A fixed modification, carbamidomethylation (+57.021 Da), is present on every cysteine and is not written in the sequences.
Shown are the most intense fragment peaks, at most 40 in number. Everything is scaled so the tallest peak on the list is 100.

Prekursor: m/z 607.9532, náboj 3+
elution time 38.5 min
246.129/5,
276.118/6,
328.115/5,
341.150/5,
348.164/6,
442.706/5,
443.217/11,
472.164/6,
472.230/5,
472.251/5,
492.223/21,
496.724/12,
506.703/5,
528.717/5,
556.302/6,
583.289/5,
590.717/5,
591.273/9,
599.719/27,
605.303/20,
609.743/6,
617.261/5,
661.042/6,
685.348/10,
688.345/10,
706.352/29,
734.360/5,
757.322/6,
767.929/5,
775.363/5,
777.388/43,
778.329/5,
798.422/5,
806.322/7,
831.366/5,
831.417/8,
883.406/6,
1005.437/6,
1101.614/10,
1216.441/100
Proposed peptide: NVTQLEECAATLEGMR (fairly confident, 90%)
PTMs: only the fixed ones; Elemental formula: C73H124N22O28S2; Theoretical neutral mass: 1820.8397 Da; Error: -1.0 ppm; Bonds covered: 7 of 15; From protein: Lipoprotein (CCNA_01534, A0A0H3C865); Species: Caulobacter vibrioides; Residues the ladder does not order: N1-Q4, E7-A9, E13-R16
Peak annotations:
492.223	y4
605.303	y5
706.352	y6
777.388	y7
443.217	b4
556.302	b5
685.348	b6
688.345	y6-H2O

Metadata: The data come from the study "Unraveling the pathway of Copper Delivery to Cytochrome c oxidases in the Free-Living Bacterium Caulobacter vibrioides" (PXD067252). The biological material was derived from Caulobacter vibrioides NA1000. Conditions of this sample: strain: NA1000; material: whole cells. Cleaved with trypsin. MS/MS acquired on timsTOF Pro.